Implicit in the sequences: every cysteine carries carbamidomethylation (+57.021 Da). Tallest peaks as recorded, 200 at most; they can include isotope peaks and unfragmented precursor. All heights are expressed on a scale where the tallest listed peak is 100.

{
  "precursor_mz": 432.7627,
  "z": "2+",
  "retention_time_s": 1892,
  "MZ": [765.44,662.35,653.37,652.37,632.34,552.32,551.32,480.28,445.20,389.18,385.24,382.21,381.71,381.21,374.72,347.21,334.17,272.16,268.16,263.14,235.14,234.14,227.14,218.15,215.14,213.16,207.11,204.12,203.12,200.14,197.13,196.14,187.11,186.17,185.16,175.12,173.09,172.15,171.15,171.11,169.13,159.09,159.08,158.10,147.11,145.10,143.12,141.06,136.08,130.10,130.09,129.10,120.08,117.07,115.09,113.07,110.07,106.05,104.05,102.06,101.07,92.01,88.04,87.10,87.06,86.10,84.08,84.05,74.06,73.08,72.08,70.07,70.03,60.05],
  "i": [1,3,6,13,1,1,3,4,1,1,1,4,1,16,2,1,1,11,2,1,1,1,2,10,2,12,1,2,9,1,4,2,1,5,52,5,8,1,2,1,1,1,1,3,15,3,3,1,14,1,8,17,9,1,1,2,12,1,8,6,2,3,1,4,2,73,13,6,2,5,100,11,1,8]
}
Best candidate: VLTAVYAK
Confidence in the match: 99%
Alternatives: none close
Mods: none; Formula: C41H69N9O11; Monoisotopic mass: 863.5117 Da; Intensity explained: 78%; Source protein: Fructose-bisphosphate aldolase (PANT1444_LOCUS15377, A0A7S0EZV7); Species: Phaeocystis antarctica; Neutral mass: 863.511 Da; Order not fixed by the main ion series: none
Labelled peaks: 147.11 y1 +K, 218.15 y2 +A, 381.21 y3 +Y, 480.28 y4 +V, 551.32 y5 +A, 652.37 y6 +T, 765.44 y7 +L, 213.16 b2 +VL, 385.24 b4 +TA, 129.10 y1-H2O, 130.09 y1-NH3, 200.14 y2-H2O, 185.16 a2, 143.12 int. AV-CO, 145.10 int. TA-CO, 171.11 int. AV, 173.09 int. TA, 197.13 int. LT-H2O, 215.14 int. LT, 235.14 int. VY-CO, 263.14 int. VY, 272.16 int. TAV, 334.17 int. AVY, 72.08 immonium V, 74.06 immonium T, 84.08 immonium K-NH3, 86.10 immonium L/I, 136.08 immonium Y, 73.08 immonium V 13C, 87.10 immonium L/I 13C, 130.10 y1-H2O 13C, 186.17 a2 13C, 382.21 y3 13C, 552.32 y5 13C, 653.37 y6 13C

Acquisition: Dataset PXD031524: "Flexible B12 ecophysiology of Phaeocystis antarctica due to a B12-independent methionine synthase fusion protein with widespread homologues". Source species: Phaeocystis antarctica. The study examines how the Antarctic haptophyte Phaeocystis antarctica responds to a matrix of iron and vitamin B12 conditions, testing whether it requires B12. Cultures were analysed by label-free shotgun proteomics with proteogenomics, which detected a B12-independent methionine synthase fusion protein (MetE-fusion). Protease used: trypsin. The experiment used Q Exactive as its mass spectrometer.